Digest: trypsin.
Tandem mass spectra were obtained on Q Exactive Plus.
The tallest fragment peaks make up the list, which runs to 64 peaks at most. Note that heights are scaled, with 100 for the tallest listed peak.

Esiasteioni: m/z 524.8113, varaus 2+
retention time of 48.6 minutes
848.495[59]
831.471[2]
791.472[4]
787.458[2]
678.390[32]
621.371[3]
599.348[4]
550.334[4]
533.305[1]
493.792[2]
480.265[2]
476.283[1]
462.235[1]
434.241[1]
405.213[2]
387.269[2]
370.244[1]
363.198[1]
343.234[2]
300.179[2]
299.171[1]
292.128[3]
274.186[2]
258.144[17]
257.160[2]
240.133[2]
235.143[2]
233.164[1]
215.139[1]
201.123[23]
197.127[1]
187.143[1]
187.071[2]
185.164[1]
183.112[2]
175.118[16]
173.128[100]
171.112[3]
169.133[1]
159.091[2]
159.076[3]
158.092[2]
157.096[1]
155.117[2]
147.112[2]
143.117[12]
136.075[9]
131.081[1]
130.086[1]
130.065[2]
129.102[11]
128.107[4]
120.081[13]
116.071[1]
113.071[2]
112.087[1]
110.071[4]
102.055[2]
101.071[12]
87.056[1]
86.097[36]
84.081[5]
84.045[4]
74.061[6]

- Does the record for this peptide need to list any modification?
  Negative.

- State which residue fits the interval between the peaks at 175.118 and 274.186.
  Gap of 99.068 observed, consistent with residue mass 99.068 for valine (V).

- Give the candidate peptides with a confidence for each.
  1. TVGIGAYLVR 99%

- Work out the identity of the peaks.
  {"173.13": "a(2)", "848.50": "y(8)", "86.10": "imm L/I", "678.39": "y(6)", "201.12": "b(2)", "258.14": "b(3)", "175.12": "y(1)", "143.12": "int. GI-CO", "129.10": "int. VG-CO", "136.08": "imm Y", "74.06": "a(1)", "791.47": "y(7)", "550.33": "y(4)", "621.37": "y(5)", "292.13": "int. GAY", "171.11": "int. GI", "257.16": "y(2)-NH3", "387.27": "y(3)", "158.09": "y(1)-NH3", "274.19": "y(2)", "405.21": "int. IGAY", "240.13": "b(3)-H2O", "183.11": "b(2)-H2O", "831.47": "y(8)-NH3", "370.24": "y(3)-NH3", "112.09": "imm R-NH3", "299.17": "int. GIGA", "157.10": "int. VG", "533.31": "y(4)-NH3"}

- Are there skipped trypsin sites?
  No, none.

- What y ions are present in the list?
  y1, y2, y3, y4, y5, y6, y7 and y8.